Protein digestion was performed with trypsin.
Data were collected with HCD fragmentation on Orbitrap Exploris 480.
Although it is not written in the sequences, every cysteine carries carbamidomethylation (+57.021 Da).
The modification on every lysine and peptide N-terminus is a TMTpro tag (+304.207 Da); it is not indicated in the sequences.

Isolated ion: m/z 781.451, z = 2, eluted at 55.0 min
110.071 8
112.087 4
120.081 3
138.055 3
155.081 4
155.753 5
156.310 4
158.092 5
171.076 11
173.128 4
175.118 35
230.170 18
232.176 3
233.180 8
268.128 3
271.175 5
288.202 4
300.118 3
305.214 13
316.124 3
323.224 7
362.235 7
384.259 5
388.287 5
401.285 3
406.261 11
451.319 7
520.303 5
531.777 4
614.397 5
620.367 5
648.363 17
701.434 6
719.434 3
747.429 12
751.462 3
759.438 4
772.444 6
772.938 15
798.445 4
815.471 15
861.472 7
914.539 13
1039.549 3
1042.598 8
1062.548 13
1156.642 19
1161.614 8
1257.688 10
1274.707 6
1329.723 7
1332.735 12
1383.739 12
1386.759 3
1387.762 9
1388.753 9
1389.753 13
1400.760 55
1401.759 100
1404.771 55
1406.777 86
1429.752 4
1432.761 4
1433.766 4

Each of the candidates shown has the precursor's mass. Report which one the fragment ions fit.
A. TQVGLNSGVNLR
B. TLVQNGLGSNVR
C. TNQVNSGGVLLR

Selected: C, TNQVNSGGVLLR.

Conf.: near certain, 99%
Annotation: Imm-R-NH3 (112.087), y1-NH3 (158.092), y1 (175.118), y2-NH3 (271.175), y2 (288.202), cleaved tag (305.214), int. NSGG (316.124), y3-NH3 (384.259), y3 (401.285), b1 (406.261), b2 (520.303), y6 (614.397), a3 (620.367), b3 (648.363), y7 (701.434), a4 (719.434), b4 (747.429), prec-H2O++ (772.444), prec-NH3++ (772.938), y8-NH3 (798.445), y8 (815.471), b5 (861.472), y9 (914.539), y10 (1042.598), b8 (1062.548), y11 (1156.642), b9 (1161.614), b10 (1274.707)